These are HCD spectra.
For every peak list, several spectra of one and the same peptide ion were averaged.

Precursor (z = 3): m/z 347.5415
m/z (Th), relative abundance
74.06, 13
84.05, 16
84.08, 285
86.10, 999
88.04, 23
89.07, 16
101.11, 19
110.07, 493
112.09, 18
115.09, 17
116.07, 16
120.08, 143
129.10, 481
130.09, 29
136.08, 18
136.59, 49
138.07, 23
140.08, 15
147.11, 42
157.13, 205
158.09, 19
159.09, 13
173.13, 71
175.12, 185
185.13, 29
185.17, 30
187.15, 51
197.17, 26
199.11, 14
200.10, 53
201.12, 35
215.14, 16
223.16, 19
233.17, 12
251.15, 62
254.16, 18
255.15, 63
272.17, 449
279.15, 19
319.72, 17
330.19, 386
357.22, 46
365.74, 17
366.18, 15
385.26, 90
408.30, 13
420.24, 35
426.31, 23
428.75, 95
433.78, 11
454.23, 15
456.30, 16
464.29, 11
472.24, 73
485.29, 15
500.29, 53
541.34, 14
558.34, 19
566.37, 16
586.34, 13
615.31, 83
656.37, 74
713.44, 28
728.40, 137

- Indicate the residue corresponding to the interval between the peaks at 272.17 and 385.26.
  It works out to 113.09, which fits leucine or isoleucine (L/I) (residue mass 113.08).

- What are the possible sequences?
  #1 AIKLDDLPR - 0.99

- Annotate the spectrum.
  86.10 (imm. L/I); 272.17 (y2); 84.08 (imm. K-NH3); 157.13 (a2); 175.12 (y1); 728.40 (y6); 428.75 (y7 2+); 385.26 (y3); 615.31 (y5); 656.37 (b6); 472.24 (int KLDD); 255.15 (y2-NH3); 500.29 (y4); 136.59 (y2 2+); 357.22 (int KLD); 420.24 (y7-NH3 2+); 185.13 (b2); 88.04 (imm. D); 426.31 (b4); 101.11 (imm. K); 158.09 (y1-NH3); 254.16 (y2-H2O); 112.09 (imm. R-NH3); 485.29 (y8 2+); 541.34 (b5); 408.30 (b4-H2O)

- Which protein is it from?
  Exopolyphosphatase (ppx, P0AFL6), residues 415 to 423.

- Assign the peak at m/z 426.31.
  m/z 426.31 is assigned as b4, that is, the first 4 residues (AIKL), charge 1+.